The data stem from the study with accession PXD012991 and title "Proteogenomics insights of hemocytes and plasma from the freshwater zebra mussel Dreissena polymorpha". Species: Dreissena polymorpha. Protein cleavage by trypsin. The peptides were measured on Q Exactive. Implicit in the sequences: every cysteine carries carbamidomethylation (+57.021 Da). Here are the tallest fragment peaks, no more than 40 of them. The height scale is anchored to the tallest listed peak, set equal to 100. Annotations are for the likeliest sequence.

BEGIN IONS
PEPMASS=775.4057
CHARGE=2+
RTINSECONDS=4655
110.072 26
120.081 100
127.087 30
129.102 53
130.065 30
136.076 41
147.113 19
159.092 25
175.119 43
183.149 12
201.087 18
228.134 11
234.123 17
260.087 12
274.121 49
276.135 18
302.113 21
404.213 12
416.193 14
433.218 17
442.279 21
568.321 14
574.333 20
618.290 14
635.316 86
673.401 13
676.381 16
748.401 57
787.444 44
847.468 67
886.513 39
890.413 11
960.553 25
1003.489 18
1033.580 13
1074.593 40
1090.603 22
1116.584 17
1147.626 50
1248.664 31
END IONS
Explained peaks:
ion	m/z
immonium F	120.081
y1	175.119
b2	201.087
y3-H2O	433.218
y5-NH3	618.290
y5	635.316
y6	748.401
y7	847.468
y8	960.553
y9	1074.593
Peptide call: EAFQNLVIPSFER (prob. 99%)
Modifications: none | Chemical formula: C71H108N18O21 | Precursor mass error: +2.1 ppm | Intensity explained: 39% | Cleavages seen: 7 of 12 | Taxon: Dreissena polymorpha | Observed mass: 1548.797 Da